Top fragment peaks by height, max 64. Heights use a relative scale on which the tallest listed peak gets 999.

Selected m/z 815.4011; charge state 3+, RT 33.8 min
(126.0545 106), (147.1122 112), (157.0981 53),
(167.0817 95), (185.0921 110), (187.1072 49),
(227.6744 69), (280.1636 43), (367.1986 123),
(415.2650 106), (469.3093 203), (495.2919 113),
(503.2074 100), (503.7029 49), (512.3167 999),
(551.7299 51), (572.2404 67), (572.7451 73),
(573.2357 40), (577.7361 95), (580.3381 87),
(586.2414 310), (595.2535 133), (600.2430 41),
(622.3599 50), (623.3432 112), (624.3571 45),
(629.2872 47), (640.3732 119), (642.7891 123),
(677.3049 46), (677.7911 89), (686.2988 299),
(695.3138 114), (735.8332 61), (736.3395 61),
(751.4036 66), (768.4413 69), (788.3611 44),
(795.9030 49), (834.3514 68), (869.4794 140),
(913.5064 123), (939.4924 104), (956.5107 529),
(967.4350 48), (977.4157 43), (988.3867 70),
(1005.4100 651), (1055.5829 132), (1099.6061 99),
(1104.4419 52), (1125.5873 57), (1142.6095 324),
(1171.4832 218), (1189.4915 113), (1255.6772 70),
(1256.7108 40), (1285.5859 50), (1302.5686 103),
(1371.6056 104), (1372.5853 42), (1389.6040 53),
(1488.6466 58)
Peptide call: METTHSFGNPSISVSTQQPPK[+43.0058]K [90%]
PTMs: carbamylation on K21; Elemental formula: C104H166N30O36S; Calculated monoisotopic mass: 2443.1802 Da; Mass error: +0.5 ppm; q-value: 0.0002; Protein match: Lipoma-preferred partner (LPP, Q93052); Protein positions: 23-44; Organism: Homo sapiens; Observed mass: 2443.181 Da; Order taken from the database: M1-H5, S6-F7, G8-N9, P20-K21
Marked peaks:
- 512.3167: y4
- 1005.4100: b9
- 956.5107: y8
- 1142.6095: y10
- 586.2414: b11-18^2
- 686.2988: b13-18^2
- 1171.4832: b11-18
- 869.4794: y7
- 595.2535: b11^2
- 1055.5829: y9
- 642.7891: b12-18^2
- 640.3732: y5
- 695.3138: b13^2
- 495.2919: y4-17
- 1189.4915: b11
- 623.3432: y5-17
- 147.1122: y1
- 185.0921: internal PS
- 415.2650: y3
- 939.4924: y8-17
- 1371.6056: b13-18
- 1302.5686: b12
- 503.2074: b9^2
- 167.0817: internal PS-18
- 988.3867: b9-17
- 1255.6772: y11
- 768.4413: y6
- 834.3514: b7
- 751.4036: y6-17
- 736.3395: b14-17^2
- 735.8332: b14-18^2
- 1125.5873: y10-17
- 1389.6040: b13
- 157.0981: internal PS-28
- 551.7299: b10^2
- 187.1072: internal SV
- 788.3611: b15^2
- 977.4157: a9
- 1372.5853: b13-17
- 600.2430: b5

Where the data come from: Source species: Homo sapiens. Experimental condition: material: colon biopsy tissue; clinical group: severe ulcerative colitis; treatment: none (no infliximab history). Proteins were cut into peptides with trypsin. Spectra were recorded on Orbitrap Exploris 480 using HCD fragmentation.